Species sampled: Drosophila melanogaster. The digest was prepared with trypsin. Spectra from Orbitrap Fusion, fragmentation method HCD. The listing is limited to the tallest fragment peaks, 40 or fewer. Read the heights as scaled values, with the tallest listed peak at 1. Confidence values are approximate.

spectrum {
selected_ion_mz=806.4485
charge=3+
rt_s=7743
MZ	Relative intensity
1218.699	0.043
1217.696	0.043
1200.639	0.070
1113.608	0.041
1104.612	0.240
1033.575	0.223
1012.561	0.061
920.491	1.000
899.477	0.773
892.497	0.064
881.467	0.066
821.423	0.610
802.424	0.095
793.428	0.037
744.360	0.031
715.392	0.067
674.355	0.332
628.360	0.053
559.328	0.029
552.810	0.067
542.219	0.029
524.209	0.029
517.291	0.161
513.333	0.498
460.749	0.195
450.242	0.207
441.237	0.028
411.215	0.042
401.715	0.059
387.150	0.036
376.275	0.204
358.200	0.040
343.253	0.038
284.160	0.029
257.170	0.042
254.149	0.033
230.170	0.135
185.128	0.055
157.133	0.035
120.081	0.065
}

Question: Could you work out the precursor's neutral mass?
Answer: 2416.324 Da, from (m/z − 1.00728) × 3.

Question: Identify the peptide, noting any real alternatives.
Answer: (+229.16)-ISEDFVIALSTLPSSDHK(+229.16) (99%)

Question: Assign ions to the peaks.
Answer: 120.081 = F immonium, 157.133 = int(IA-CO), 185.128 = int(IA), 230.170 = intact tag, 257.170 = y2^2+, 343.253 = b1, 358.200 = y4^2+, 376.275 = y1, 387.150 = int(PSSD), 401.715 = y5^2+, 441.237 = y6-H2O^2+, 450.242 = y6^2+, 513.333 = y2, 524.209 = int(PSSDH), 559.328 = b3, 628.360 = y3, 674.355 = b4, 715.392 = y4, 793.428 = a5, 802.424 = y5, 821.423 = b5, 881.467 = y6-H2O, 892.497 = a6, 899.477 = y6, 920.491 = b6, 1012.561 = y7, 1033.575 = b7, 1104.612 = b8, 1113.608 = y8, 1200.639 = y9, 1217.696 = b9, 1218.699 = b9 isotope